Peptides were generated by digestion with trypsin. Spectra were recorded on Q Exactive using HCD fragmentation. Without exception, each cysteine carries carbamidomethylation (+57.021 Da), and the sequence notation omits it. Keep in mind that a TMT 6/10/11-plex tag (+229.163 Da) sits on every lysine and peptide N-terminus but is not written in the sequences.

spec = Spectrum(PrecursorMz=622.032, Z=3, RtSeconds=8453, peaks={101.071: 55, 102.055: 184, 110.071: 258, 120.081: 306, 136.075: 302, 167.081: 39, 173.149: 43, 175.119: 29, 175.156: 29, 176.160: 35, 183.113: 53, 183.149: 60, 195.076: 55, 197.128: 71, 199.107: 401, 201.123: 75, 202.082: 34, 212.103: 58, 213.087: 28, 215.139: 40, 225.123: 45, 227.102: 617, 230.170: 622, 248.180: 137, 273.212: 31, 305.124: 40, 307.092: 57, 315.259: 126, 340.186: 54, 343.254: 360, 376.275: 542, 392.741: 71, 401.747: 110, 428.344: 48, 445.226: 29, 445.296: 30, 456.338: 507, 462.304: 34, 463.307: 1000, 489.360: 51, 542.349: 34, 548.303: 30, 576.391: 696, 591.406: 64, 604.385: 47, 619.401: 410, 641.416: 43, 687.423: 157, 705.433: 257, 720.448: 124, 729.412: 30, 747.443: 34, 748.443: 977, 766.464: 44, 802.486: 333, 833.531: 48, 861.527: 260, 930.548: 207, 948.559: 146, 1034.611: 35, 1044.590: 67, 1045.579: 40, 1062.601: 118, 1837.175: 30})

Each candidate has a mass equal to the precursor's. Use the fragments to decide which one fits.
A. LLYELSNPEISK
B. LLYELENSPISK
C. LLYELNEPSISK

Option: A; peptide: LLYELSNPEISK.

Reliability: confident
Fragment ions: 463.307 y2; 748.443 b4; 576.391 y3; 230.170 cleaved tag; 227.102 int. PE; 376.275 y1; 456.338 b2; 619.401 b3; 199.107 int. PE-CO; 343.254 b1; 802.486 y5; 136.075 imm(Y); 861.527 b5; 705.433 y4; 930.548 b6-H2O; 102.055 imm(E); 687.423 y4-H2O; 948.559 b6; 315.259 a1; 720.448 a4; 1062.601 b7; 401.747 y5(2+); 201.123 int. LS; 392.741 y5-H2O(2+); 1044.590 b7-H2O; 591.406 a3; 212.103 int. NP; 340.186 int. PEI; 183.113 int. LS-H2O; 428.344 a2; 833.531 a5; 1045.579 b7-NH3; 1034.611 a7; 202.082 int. SN; 445.296 y2-H2O